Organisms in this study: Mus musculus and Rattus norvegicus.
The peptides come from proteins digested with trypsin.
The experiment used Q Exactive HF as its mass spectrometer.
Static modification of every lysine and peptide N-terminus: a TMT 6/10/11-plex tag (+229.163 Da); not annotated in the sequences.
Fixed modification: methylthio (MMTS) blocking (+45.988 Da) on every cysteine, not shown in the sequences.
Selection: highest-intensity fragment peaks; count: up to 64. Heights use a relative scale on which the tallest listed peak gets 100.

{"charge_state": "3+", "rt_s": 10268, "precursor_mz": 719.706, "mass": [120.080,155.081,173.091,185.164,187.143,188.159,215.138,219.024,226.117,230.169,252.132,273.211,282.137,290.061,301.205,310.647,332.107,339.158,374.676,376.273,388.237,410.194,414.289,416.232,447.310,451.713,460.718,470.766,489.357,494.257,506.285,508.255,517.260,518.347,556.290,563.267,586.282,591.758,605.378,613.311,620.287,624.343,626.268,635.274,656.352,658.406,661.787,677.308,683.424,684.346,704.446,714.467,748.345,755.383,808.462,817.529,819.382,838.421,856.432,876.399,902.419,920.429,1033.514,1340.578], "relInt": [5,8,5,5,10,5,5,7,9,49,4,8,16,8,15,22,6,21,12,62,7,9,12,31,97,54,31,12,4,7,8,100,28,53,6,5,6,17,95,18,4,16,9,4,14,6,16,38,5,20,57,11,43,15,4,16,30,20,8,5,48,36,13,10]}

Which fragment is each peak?
y1 (376.273), y2 (447.310), y3 (518.347), y4 (605.378), y5 (704.446), y6 (817.529), b1 (301.205), b2 (416.232), b3 (563.267), b4 (620.287), b5 (677.308), b6 (748.345), b7 (819.382), b8 (920.429), b9 (1033.514), b12 (1340.578), b4-CH4SO (556.290), b5-CH4SO (613.311), b6-CH4SO (684.346), b7-CH4SO (755.383), b8-CH4SO (856.432), b8-H2O (902.419), a1 (273.211), a2 (388.237), int. AT-H2O (155.081), int. AT (173.091), int. TI-CO (187.143), int. TI (215.138), cleaved tag (230.169)

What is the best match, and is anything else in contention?
ADM[Oxidation]GGAATICSAIVSAAK
Assignment confidence: almost certain

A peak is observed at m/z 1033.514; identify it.
m/z 1033.514: b9, the first 9 residues (ADMGGAATI), charge 1+.

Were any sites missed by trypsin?
Zero missed sites.

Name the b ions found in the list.
b1, b2, b3, b4, b5, b6, b7, b8, b9 and b12.

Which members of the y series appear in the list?
y1, y2, y3, y4, y5 and y6.